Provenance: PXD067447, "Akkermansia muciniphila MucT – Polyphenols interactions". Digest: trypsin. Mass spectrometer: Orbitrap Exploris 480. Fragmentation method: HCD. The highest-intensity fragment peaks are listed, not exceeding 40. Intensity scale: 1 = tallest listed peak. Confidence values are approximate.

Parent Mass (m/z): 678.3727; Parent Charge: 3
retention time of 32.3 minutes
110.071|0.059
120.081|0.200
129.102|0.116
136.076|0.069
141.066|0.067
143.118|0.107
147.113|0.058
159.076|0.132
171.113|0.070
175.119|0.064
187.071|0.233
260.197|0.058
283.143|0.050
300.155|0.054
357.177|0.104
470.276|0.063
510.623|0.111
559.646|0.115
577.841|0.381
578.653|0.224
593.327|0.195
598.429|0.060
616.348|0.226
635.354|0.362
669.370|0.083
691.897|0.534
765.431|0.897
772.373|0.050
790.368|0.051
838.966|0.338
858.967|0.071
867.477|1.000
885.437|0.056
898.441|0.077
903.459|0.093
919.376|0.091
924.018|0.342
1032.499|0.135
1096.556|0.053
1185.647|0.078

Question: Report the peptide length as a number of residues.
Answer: Number of residues: 19.

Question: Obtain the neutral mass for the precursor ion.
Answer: The value is 2032.096 Da, the product of (m/z − 1.00728) and 3.

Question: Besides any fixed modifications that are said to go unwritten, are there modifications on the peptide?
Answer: No, nothing to report.

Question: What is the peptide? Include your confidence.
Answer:
- GELGFFLDSKGGGLPNRLR (99%)

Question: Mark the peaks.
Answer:
mz,ion
175.119,y1
470.276,y9++
577.841,y11++
635.354,y12++
691.897,y13++
765.431,y14++
838.966,y15++
867.477,y16++
578.653,y16+++
924.018,y17++
616.348,y17+++
187.071,b2
300.155,b3
357.177,b4
858.967,y16-NH3++
159.076,a2
143.118,internal-LG-CO
171.113,internal-LG
120.081,immonium F